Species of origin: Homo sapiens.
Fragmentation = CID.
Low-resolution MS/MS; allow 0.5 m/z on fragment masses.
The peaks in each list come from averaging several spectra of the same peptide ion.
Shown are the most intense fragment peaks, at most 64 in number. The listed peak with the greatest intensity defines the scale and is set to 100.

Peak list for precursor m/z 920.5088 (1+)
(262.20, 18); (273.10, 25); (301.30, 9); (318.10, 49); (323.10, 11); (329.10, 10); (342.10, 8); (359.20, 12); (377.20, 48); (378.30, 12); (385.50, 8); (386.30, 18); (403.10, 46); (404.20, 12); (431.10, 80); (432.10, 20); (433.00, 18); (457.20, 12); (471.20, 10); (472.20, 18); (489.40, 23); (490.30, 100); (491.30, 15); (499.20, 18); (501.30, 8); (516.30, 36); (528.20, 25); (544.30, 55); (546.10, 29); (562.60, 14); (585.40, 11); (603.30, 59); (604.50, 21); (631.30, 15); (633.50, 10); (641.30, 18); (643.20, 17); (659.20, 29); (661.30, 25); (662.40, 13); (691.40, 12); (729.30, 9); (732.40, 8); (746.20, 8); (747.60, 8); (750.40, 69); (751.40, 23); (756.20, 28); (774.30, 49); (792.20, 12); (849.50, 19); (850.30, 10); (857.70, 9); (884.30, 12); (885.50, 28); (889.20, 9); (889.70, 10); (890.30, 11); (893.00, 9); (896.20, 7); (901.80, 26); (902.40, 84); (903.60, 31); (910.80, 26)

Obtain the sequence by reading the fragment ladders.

Precursor (1+) at m/z 920.5088: neutral mass 919.502 Da.

The y series is read from the C-terminus and starts from water plus a proton (19.018):
y2 262.20: +243.18 = a gap that fits D + K/Q, or E + N, or G + W, or R + S (order open)
y3 377.20: +115.00 = D
y4 490.30: +113.10 = L/I
y5 603.30: +113.00 = L/I
y6 750.40: +147.10 = F
MH+ - last y ion: 170.11 = a gap that fits A + V, or G + L/I (order open)

Reading the b ions from the N-terminus, with a proton (1.007) as the start:
b(n) 318.10: +317.09 = a gap that fits M + W (order open)
b(n) 431.10: +113.00 = L/I
b(n) 544.30: +113.20 = L/I
b(n) 659.20: +114.90 = D
b(n) 774.30: +115.10 = D
From the final b ion to the whole peptide (MH+ minus water): 128.20 = K/Q

Result: [170.11]FLLDD(K/Q), incomplete where a mass is shown. Any L could be I.

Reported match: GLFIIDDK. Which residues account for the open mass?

170.11 Da is GL, whose residues add up to 170.106.
The whole peptide comes to 919.501 Da, against 919.502 measured.

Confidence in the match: 99%
Peak annotations: y2 at 262.20, b3 at 318.10, y3 at 377.20, y3 M+1 at 378.30, a4 at 403.10, b4 at 431.10, b4 M+1 at 432.10, y4-H2O at 472.20, y4 at 490.30, y4 M+1 at 491.30, a5 at 516.30, b5 at 544.30, y5 at 603.30, a6 at 631.30, b6-H2O at 641.30, b6 at 659.20, y6-H2O at 732.40, y6 at 750.40, y6 M+1 at 751.40, b7-H2O at 756.20, b7 at 774.30, precursor-H2O at 902.40